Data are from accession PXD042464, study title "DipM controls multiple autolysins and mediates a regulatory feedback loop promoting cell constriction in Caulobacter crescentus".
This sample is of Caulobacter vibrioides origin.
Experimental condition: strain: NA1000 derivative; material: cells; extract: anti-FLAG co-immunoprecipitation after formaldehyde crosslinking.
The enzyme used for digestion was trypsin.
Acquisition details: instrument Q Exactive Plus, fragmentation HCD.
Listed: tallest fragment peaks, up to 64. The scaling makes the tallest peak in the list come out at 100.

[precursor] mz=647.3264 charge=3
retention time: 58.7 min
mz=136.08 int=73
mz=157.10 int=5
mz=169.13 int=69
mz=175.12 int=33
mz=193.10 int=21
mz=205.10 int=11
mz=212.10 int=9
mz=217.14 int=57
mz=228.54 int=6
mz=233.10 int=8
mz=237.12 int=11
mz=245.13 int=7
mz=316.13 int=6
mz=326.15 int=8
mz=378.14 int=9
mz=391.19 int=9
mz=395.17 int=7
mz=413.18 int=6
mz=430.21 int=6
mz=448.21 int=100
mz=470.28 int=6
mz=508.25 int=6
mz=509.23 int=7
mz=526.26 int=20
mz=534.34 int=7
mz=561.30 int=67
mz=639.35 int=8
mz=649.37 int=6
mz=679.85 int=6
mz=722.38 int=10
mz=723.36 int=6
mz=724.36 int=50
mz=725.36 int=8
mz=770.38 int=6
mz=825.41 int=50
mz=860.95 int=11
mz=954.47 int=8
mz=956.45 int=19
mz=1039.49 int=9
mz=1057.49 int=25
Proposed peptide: LMPNGGSLITMTYLGSER
Confidence in the match: 99%
Calculated monoisotopic mass: 1938.9543 Da
Mass error: +1.6 ppm
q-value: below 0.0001
Precursor neutral mass: 1938.957 Da
Fragment annotation: 175.12 is y1, 391.19 is y3, 448.21 is y4, 561.30 is y5, 724.36 is y6, 825.41 is y7, 956.45 is y8, 1057.49 is y9, 245.13 is b2, 770.38 is b8, 430.21 is y4-H2O, 1039.49 is y9-H2O, 217.14 is a2, 205.10 is int TM-CO, 212.10 is int PN, 233.10 is int TM, 326.15 is int PNGG, 413.18 is int PNGGS, 526.26 is int PNGGSL, 136.08 is immonium Y